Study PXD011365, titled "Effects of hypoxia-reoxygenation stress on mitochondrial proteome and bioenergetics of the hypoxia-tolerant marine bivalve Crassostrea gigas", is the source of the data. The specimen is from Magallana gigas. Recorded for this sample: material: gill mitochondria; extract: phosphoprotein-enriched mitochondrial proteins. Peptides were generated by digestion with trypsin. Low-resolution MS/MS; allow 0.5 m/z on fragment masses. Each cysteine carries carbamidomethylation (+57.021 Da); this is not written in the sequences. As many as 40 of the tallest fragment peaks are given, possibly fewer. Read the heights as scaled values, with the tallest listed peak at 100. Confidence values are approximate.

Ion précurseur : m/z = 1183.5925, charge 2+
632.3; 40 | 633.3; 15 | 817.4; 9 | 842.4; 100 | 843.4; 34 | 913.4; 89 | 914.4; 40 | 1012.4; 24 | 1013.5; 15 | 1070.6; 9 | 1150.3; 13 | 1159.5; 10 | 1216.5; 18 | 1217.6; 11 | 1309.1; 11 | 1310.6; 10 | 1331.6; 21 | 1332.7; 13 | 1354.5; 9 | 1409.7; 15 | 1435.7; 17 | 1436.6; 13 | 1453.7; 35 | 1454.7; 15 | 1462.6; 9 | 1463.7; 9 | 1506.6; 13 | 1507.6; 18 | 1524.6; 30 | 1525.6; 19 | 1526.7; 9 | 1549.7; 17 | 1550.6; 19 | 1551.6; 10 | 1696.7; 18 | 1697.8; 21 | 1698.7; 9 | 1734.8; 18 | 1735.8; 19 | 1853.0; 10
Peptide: LIATDGVFSMDGFVAPLPDICK [secure]
Mods: only the fixed ones
Elemental formula: C107H168N24O32S2
Calculated monoisotopic mass: 2365.1698 Da
Share of listed intensity explained: 90%
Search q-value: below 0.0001
Measured neutral mass: 2365.170 Da
Order not shown by the fragments: A3-D5, G6-V7, P16-L17, P18-K22
Labelled peaks: 632.3 y5; 842.4 y7; 913.4 y8; 1012.4 y9; 1159.5 y10; 1216.5 y11; 1331.6 y12; 1462.6 y13; 1549.7 y14; 1696.7 y15; 1853.0 y17; 1070.6 y20^2+; 817.4 b8; 1150.3 b11; 1354.5 b13; 1453.7 b14; 1524.6 b15; 1734.8 b17; 1435.7 b14-18; 1506.6 b15-18; 633.3 y5 iso1; 843.4 y7 iso1; 914.4 y8 iso1; 1013.5 y9 iso1; 1217.6 y11 iso1; 1332.7 y12 iso1; 1436.6 b14-18 iso1; 1454.7 b14 iso1; 1463.7 y13 iso1; 1525.6 b15 iso1; 1550.6 y14 iso1; 1697.8 y15 iso1; 1735.8 b17 iso1